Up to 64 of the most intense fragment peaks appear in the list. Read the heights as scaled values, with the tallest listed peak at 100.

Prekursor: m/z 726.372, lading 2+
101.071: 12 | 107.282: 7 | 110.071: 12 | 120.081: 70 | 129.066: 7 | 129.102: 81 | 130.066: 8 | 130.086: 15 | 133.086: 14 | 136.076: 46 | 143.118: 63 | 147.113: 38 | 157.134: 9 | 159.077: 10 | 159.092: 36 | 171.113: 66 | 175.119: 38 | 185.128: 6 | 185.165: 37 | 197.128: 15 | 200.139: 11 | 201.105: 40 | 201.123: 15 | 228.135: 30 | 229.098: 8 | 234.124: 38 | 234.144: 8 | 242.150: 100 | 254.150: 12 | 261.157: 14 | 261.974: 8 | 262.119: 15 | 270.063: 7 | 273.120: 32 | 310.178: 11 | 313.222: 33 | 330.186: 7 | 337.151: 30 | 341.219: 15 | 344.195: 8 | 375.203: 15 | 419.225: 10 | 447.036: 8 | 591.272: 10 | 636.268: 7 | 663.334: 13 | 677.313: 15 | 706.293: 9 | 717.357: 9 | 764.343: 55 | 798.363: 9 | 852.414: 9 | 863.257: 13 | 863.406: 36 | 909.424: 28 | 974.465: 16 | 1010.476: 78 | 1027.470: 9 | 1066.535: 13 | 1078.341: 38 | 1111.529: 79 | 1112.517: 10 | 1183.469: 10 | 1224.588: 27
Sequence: GLAVTFVSSQEDAK
P(correct): 99%
Modifications: none; Chemical formula: C63H102N16O23; Calculated mass: 1450.7304 Da; Residues whose order the peaks leave open: G1-L2, S9-A13
Fragment annotation: 101.071 is Imm-Q, 120.081 is Imm-F, 129.102 is y1-H2O+, 130.086 is y1-NH3+, 143.118 is a2+, 147.113 is y1+, 157.134 is int(LA-CO), 171.113 is b2+, 185.128 is int(LA), 200.139 is y2-H2O+, 201.123 is y2-NH3+, 242.150 is b3+, 313.222 is a4+, 341.219 is b4+, 677.313 is y6+, 717.357 is prec-H2O++, 764.343 is y7+, 863.406 is y8+, 1010.476 is y9+, 1111.529 is y10+

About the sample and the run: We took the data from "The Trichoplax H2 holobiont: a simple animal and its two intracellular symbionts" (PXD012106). organism=Trichoplax sp. H2. Sample details: material: whole animals. For digestion, trypsin was used. Instrument used: Q Exactive. Fragmentation used: HCD.